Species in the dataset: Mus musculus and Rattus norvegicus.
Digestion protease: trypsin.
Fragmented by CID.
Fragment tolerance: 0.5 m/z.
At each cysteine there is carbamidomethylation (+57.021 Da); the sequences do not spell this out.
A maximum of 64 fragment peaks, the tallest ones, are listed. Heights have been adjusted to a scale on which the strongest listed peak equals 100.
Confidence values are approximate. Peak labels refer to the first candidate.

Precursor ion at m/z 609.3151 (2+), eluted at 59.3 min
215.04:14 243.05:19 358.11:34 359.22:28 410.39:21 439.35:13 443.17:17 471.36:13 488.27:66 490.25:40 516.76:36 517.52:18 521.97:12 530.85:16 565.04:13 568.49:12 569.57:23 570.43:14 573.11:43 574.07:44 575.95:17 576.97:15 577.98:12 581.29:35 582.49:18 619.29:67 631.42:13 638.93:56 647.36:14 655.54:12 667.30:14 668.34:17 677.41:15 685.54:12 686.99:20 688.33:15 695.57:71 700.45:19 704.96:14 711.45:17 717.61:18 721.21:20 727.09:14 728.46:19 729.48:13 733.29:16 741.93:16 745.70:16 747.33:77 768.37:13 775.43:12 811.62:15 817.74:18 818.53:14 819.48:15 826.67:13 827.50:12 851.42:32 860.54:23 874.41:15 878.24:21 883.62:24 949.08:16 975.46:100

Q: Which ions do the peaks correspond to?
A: y3 +LAR = 359.22, y4 +M = 490.25, y5 +E = 619.29, y6 +Q = 747.33, y7 +L = 860.54, y8 +D = 975.46, y8++ = 488.27, b2 +LE = 243.05, b3 +D = 358.11, b4 +L = 471.36, b6 +QE = 728.46, b5-H2O = 581.29, a2 = 215.04, a4 = 443.17

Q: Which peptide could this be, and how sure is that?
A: LEDLQEMLAR (prob. 99%)